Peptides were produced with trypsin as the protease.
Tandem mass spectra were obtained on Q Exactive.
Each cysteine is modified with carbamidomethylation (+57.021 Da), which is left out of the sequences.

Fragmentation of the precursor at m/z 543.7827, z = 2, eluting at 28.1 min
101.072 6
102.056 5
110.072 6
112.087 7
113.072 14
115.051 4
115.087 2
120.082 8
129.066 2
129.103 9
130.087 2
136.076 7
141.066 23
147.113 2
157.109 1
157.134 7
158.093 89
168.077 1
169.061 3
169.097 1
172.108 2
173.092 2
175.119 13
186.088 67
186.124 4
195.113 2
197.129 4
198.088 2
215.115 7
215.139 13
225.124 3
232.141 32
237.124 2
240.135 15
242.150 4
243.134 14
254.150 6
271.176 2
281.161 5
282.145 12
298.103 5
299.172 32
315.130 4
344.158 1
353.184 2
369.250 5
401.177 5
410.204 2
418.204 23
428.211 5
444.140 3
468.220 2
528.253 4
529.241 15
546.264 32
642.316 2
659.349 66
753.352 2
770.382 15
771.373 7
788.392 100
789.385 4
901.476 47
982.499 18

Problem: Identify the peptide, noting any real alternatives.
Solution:
1. NAIEIQGEGR (confident)

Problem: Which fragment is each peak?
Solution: 101.072: Imm-Q, 102.056: Imm-E, 112.087: Imm-R-NH3, 157.109: y1-H2O, 158.093: a2, 168.077: b2-H2O, 169.061: b2-NH3, 175.119: y1, 186.088: b2, 215.115: y2-NH3, 215.139: internal IE-CO, 225.124: internal IE-H2O, 232.141: y2, 242.150: internal IQ, 243.134: internal IE, 271.176: a3, 281.161: b3-H2O, 282.145: b3-NH3, 299.172: b3, 315.130: internal QGE, 344.158: y3-NH3, 401.177: y4-NH3, 410.204: b4-H2O, 418.204: y4, 428.211: b4, 528.253: y5-H2O, 529.241: y5-NH3, 546.264: y5, 642.316: y6-NH3, 659.349: y6, 770.382: y7-H2O, 788.392: y7, 901.476: y8

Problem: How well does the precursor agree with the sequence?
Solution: The error is +4.0 ppm relative to the theoretical m/z of 543.7805.

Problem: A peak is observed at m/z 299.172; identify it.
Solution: What appears at m/z 299.172 is b3, namely the first 3 residues (NAI), charge 1+.